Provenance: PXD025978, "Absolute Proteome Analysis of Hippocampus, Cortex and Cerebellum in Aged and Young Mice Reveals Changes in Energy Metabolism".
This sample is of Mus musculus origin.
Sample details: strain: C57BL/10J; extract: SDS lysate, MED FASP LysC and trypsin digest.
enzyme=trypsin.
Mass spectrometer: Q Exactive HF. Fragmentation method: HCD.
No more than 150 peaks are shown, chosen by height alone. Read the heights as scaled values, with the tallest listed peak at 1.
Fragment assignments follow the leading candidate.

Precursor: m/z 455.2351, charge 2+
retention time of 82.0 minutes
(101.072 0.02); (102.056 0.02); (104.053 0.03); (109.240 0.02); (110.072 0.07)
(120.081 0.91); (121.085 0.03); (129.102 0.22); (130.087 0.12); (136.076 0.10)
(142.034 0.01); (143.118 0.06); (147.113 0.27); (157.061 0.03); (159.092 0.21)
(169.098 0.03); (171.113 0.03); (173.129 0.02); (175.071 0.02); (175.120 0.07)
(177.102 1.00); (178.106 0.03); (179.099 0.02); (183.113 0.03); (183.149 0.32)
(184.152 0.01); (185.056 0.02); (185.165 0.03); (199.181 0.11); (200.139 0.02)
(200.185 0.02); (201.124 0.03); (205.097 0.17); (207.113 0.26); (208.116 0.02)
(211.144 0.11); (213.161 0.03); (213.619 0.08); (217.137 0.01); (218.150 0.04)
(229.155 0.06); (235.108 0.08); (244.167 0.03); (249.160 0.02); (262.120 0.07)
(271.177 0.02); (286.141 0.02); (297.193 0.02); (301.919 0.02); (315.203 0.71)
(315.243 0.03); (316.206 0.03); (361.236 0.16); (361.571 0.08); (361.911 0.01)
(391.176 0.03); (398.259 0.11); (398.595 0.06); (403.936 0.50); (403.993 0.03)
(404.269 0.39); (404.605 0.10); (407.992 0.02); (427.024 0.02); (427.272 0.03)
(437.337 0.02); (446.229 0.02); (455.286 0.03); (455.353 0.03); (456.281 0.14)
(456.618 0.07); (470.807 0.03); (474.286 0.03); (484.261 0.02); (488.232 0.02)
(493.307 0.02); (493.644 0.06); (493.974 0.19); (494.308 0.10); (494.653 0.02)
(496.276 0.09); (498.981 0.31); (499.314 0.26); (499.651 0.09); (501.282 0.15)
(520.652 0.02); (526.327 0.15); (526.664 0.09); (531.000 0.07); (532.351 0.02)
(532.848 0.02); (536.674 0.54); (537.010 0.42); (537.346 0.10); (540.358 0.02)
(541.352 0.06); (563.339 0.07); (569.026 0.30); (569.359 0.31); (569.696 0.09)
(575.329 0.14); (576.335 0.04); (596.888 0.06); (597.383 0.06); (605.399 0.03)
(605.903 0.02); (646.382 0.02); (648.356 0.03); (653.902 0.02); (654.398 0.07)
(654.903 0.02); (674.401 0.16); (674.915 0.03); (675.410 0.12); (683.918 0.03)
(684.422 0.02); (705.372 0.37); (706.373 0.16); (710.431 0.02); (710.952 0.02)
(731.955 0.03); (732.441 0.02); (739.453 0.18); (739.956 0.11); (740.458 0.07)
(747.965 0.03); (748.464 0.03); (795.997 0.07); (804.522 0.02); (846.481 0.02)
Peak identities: 147.113 -> y1, 218.150 -> y2, 315.203 -> y3, 501.282 -> y4, 648.356 -> y5, 705.372 -> y6, 205.097 -> b2, 262.120 -> b3, 129.102 -> y1-H2O, 130.087 -> y1-NH3, 200.139 -> y2-H2O, 201.124 -> y2-NH3, 297.193 -> y3-H2O, 484.261 -> y4-NH3, 391.176 -> b4-H2O, 177.102 -> a2, 446.229 -> precursor-H2O 2+, 488.232 -> int. GFWP, 120.081 -> imm. F, 159.092 -> imm. W, 121.085 -> imm. F iso1, 178.106 -> a2 iso1, 316.206 -> y3 iso1, 706.373 -> y6 iso1
Candidate peptides:
  GFGFWPAK	0.99
PTMs: none
Chemical formula: C47H60N10O9
Calculated mass: 908.4545 Da
Precursor error: +1.3 ppm
Bonds covered: 6 of 7
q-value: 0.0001
Protein match: Zinc finger MYND domain-containing protein 11 (Zmynd11, Q8R5C8)
Species: Mus musculus
Measured neutral mass: 908.456 Da
Order not shown by the fragments: G1-F2